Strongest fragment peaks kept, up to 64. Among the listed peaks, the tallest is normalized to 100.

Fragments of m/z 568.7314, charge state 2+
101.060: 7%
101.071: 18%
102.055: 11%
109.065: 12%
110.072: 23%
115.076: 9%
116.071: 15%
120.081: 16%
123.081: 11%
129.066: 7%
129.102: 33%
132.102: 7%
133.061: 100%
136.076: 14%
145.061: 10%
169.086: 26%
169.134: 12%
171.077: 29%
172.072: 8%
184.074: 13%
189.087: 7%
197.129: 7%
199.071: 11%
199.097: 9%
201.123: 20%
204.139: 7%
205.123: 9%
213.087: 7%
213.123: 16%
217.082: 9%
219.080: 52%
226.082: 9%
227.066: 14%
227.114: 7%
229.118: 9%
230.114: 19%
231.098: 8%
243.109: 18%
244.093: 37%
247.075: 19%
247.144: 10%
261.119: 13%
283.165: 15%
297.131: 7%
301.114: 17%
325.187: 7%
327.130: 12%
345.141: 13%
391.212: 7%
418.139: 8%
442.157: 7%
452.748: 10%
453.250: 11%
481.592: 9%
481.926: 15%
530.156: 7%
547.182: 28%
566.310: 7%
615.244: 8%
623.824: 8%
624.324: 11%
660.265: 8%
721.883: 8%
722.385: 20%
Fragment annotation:
- imm(Q), 101.071
- imm(E), 102.055
- y(1), 133.061
- a(2), 219.080
- y(2)-H2O, 243.109
- y(2)-NH3, 244.093
- b(2), 247.075
- y(2), 261.119
- internal GNE, 301.114
- y(3)-NH3, 345.141
- b(4), 418.139
- b(5)-NH3, 530.156
- b(5), 547.182
- b(6), 660.265
Shortlist:
1. DMGNEIDTQN [confident]
Mods: none
Calculated monoisotopic mass: 1135.4452 Da
Precursor error: +2.7 ppm
Share of listed intensity explained: 37%
Cleavages seen: 6 of 9
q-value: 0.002
From protein: Synaptosomal-associated protein 25 (Snap25, P60879)
Location: 166-175
Taxon: Mus musculus
Order taken from the database: D1-M2, G3-N4, D7-T8

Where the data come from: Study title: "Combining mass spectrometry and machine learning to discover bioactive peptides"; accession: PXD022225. The sample analysed here came from Mus musculus. Experimental condition: material: brain; strain: C57BL/KS; genotype: Lepr db/+; health: lean control; time: age 15 weeks. Digestion protocol: none (no protease). Fragmentation mode: HCD.